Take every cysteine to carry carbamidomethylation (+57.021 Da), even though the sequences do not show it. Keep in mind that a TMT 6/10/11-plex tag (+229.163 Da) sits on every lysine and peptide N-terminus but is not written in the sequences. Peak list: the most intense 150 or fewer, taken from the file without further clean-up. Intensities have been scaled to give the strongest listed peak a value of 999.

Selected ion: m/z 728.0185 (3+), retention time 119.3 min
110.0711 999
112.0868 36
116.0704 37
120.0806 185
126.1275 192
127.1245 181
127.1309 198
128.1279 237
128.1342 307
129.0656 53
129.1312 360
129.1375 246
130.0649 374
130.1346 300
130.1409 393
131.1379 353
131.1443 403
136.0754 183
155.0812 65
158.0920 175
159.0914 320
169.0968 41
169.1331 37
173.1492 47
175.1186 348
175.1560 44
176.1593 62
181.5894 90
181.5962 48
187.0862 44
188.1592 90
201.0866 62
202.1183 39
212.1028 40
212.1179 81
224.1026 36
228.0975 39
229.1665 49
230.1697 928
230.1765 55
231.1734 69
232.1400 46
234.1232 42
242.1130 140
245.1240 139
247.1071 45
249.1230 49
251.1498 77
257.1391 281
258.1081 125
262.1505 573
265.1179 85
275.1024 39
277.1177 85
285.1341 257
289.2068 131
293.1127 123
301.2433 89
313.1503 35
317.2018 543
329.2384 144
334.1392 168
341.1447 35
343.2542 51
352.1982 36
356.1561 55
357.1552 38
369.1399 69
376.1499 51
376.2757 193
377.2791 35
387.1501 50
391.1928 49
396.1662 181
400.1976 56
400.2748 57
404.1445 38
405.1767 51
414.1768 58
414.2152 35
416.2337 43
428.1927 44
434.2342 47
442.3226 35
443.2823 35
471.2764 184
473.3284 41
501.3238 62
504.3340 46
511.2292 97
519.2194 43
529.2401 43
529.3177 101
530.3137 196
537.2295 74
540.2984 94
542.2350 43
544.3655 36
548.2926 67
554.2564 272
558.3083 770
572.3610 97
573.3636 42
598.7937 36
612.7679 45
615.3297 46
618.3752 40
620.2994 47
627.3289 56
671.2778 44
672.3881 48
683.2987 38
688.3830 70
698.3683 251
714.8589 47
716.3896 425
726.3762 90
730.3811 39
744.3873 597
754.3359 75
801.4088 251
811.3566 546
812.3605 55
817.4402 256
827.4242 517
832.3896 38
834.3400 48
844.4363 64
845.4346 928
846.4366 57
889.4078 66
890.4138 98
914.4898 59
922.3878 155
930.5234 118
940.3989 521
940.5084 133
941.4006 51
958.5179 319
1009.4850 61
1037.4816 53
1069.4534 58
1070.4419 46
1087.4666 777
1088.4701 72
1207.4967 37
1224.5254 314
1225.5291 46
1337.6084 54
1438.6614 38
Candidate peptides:
1. SPGSWTIHFEGAEYESR [confident]
Modified residues: only the fixed ones; Chemical formula: C95[13C]4H141N24[15N]O31; Calculated monoisotopic mass: 2181.0330 Da; Explained intensity: 80%; Residues whose order the peaks leave open: P2-G3
Peak assignments: 175.1186 y1; 262.1505 y2; 391.1928 y3; 554.2564 y4; 683.2987 y5; 754.3359 y6; 811.3566 y7; 940.3989 y8; 1087.4666 y9; 1224.5254 y10; 612.7679 y10++; 1337.6084 y11; 1438.6614 y12; 317.2018 b1; 471.2764 b3; 558.3083 b4; 744.3873 b5; 845.4346 b6; 958.5179 b7; 548.2926 b8++; 714.8589 b11++; 158.0920 y1-NH3; 245.1240 y2-NH3; 537.2295 y4-NH3; 922.3878 y8-H2O; 1069.4534 y9-H2O; 1070.4419 y9-NH3; 1207.4967 y10-NH3; 540.2984 b4-H2O; 726.3762 b5-H2O; 827.4242 b6-H2O; 940.5084 b7-H2O; 289.2068 a1; 443.2823 a3; 530.3137 a4; 716.3896 a5; 817.4402 a6; 930.5234 a7; 129.0656 internal GA; 155.0812 internal PG; 201.0866 internal AE; 224.1026 internal PGS-H2O; 242.1130 internal PGS; 249.1230 internal FE-CO; 251.1498 internal IH; 257.1391 internal HF-CO; 258.1081 internal EGA; 265.1179 internal EY-CO; 275.1024 internal EY-H2O; 277.1177 internal FE; 285.1341 internal HF; 293.1127 internal EY; 334.1392 internal FEG; 352.1982 internal TIH; 387.1501 internal EGAE; 396.1662 internal HFE-H2O; 405.1767 internal FEGA; 414.1768 internal HFE; 428.1927 internal PGSW; 529.2401 internal PGSWT; 110.0711 imm. H; 112.0868 imm. R-NH3; 120.0806 imm. F; 136.0754 imm. Y; 159.0914 imm. W; 230.1697 intact tag; 126.1275 reporter ion; 127.1245 reporter ion; 127.1309 reporter ion; 128.1279 reporter ion; 128.1342 reporter ion; 129.1312 reporter ion; 129.1375 reporter ion; 130.1346 reporter ion; 130.1409 reporter ion; 131.1379 reporter ion; 131.1443 reporter ion; 231.1734 intact tag 13C; 812.3605 y7 13C; 846.4366 b6 13C; 941.4006 y8 13C; 1088.4701 y9 13C; 1225.5291 y10 13C

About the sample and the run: Organism(s): Sus scrofa domesticus. The proteins underwent trypsin digestion. Instrument and fragmentation method: Orbitrap Fusion Lumos, HCD.